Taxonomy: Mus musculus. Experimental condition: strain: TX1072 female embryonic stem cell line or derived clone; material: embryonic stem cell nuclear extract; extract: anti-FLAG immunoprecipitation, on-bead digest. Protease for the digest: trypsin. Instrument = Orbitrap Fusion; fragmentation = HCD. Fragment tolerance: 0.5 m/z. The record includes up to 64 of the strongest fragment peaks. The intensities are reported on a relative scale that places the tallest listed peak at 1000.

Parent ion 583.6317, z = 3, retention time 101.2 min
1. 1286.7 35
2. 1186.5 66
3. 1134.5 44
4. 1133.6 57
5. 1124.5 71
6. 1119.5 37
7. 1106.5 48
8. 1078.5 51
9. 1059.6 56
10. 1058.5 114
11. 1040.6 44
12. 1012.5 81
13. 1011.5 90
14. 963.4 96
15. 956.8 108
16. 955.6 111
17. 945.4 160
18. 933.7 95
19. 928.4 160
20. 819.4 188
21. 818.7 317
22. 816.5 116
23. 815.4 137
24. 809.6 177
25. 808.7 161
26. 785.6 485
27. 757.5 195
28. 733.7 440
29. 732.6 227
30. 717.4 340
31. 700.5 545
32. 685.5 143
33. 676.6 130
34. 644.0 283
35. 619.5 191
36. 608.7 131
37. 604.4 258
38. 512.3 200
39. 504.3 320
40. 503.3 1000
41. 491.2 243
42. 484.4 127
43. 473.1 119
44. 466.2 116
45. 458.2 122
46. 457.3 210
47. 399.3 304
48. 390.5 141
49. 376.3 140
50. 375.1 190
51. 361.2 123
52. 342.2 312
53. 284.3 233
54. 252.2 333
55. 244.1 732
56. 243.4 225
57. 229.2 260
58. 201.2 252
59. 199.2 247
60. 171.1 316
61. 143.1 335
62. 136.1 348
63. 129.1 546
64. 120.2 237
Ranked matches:
1. LGILDLLDEEC(+31.99)KMPK, probability 80%
Neutral mass: 1747.873 Da
Peak assignments: 129.1: y1-H2O, 143.1: a2, 171.1: b2, 244.1: y2, 252.2: y4++, 284.3: b3, 375.1: y3, 484.4: a5, 503.3: y4, 504.3: y4 M+1, 512.3: b5, 619.5: y10++, 733.7: y12++, 809.6: y14-H2O++, 818.7: y14++, 1011.5: y8, 1106.5: y9-H2O, 1124.5: y9